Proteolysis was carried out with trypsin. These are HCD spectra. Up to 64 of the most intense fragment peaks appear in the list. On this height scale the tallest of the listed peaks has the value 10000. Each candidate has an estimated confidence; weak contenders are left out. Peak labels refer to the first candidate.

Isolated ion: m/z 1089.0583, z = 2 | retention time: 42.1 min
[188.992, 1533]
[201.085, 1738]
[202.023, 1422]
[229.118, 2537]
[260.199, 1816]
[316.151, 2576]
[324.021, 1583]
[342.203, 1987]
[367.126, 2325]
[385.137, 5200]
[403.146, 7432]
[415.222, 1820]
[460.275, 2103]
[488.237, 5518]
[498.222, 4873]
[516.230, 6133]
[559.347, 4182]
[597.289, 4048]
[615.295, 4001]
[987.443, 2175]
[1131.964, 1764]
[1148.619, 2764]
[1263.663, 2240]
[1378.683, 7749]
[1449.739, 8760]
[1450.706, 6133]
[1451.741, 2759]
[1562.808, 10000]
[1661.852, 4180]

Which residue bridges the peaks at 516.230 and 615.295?
The gap amounts to 99.065; the matching residue is valine (V) at residue mass 99.068.

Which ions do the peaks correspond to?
[(1562.808, "y14+"), (1449.739, "y13+"), (1378.683, "y12+"), (403.146, "b4+"), (516.230, "b5+"), (488.237, "a5+"), (385.137, "b4-H2O+"), (498.222, "b5-H2O+"), (559.347, "y5+"), (1661.852, "y15+"), (597.289, "b6-H2O+"), (615.295, "b6+"), (1148.619, "y10+"), (316.151, "int(SDI)"), (229.118, "int(DI)"), (1263.663, "y11+"), (460.275, "y4+"), (342.203, "int(IVE)"), (260.199, "y2+"), (201.085, "b2+")]

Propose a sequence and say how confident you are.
{"EASDIVLADDNFNTIVEAIK": 0.99}

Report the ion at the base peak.
That peak, m/z 1562.808, is y14+: the last 14 residues (LADDNFNTIVEAIK), charge 1+.

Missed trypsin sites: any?
No missed cleavages.

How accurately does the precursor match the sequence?
theoretical_mz=1089.0522; error=+5.6 ppm.